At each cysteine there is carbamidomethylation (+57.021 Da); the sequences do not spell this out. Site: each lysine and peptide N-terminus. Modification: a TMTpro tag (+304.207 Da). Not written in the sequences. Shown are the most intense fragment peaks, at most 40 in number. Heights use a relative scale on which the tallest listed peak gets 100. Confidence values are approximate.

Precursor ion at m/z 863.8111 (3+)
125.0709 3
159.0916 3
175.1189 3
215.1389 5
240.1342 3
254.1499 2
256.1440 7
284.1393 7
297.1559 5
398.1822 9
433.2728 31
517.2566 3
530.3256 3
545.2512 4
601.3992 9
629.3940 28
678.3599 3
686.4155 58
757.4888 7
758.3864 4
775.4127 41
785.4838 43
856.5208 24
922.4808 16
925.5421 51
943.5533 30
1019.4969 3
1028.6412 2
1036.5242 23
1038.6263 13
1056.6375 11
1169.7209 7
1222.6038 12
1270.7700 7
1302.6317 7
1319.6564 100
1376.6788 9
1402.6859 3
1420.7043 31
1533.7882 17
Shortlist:
- QPVGVASIITPWNFPSAMITR [firm, 99%]
Calculated mass: 2588.4110 Da | Error: +0.2 ppm | Share of listed intensity explained: 97% | Bonds covered: 16 of 20 | Measured neutral mass: 2588.411 Da | Order not shown by the fragments: S16-T20
Fragment ions: y11 = 1319.66; b4 = 686.42; b7-H2O = 925.54; b5 = 785.48; y7 = 775.41; b1 = 433.27; y12 = 1420.70; b7 = 943.55; b3 = 629.39; b6 = 856.52; y9 = 1036.52; y13 = 1533.79; y8 = 922.48; b8-H2O = 1038.63; y10 = 1222.60; b8 = 1056.64; a3 = 601.40; int(PWN) = 398.18; int(PW) = 284.14; int(PW-CO) = 256.14; b9 = 1169.72; a5 = 757.49; b10 = 1270.77; y11-NH3 = 1302.63; int(IT) = 215.14; y7-NH3 = 758.39; int(PWNF) = 545.25; imm. W = 159.09; y1 = 175.12; y6 = 678.36; b2 = 530.33; y12-H2O = 1402.69; y9-NH3 = 1019.50; int(PVG) = 254.15; a8 = 1028.64

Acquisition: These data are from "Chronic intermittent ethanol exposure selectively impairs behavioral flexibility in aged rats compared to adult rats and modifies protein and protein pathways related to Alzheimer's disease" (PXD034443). Source species: Rattus norvegicus. Experimental condition: material: hippocampus; time: young adult (8 weeks old at start); tmt mix: ethanol gavage and water gavage rats; fraction: 24. The digesting enzyme was trypsin. MS/MS acquired on Q Exactive HF.